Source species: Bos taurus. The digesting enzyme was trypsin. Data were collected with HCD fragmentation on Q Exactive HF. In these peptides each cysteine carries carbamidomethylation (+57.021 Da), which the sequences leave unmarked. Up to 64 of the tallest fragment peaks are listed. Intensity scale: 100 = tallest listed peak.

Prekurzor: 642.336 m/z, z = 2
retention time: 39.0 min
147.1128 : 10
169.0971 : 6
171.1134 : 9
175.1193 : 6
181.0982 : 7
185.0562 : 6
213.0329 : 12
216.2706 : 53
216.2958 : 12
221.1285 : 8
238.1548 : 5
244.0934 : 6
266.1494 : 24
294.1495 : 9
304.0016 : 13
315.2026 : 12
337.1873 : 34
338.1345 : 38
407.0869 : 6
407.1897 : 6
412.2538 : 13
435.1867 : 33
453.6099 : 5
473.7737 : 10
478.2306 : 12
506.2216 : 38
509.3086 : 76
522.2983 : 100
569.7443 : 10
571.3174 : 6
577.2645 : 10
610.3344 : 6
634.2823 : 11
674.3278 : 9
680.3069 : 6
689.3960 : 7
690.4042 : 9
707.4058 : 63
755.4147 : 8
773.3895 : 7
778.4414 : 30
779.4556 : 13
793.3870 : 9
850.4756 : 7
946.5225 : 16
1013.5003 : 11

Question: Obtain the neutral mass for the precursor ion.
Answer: The value is 1282.657 Da, the product of (m/z − 1.00728) and 2.

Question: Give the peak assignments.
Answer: y1 +K 147.1128 | y3 +PA 315.2026 | y4 +P 412.2538 | y5 +P 509.3086 | y7 +PT 707.4058 | y8 +A 778.4414 | y10 +PA 946.5225 | y10++ 473.7737 | y11++ +P 522.2983 | b3 +[Gln->pyro-Glu]-QEP 338.1345 | b4 +P 435.1867 | b5 +A 506.2216 | b6 +A 577.2645 | b7 +P 674.3278 | y7-H2O 689.3960 | a4 407.1897 | a5 478.2306 | internal PA 169.0971 | internal PPA 266.1494 | internal PPAA 337.1873

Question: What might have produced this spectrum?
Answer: [Gln->pyro-Glu]-QEPPAAPTPPPAK
Confidence in the match: confident, 99%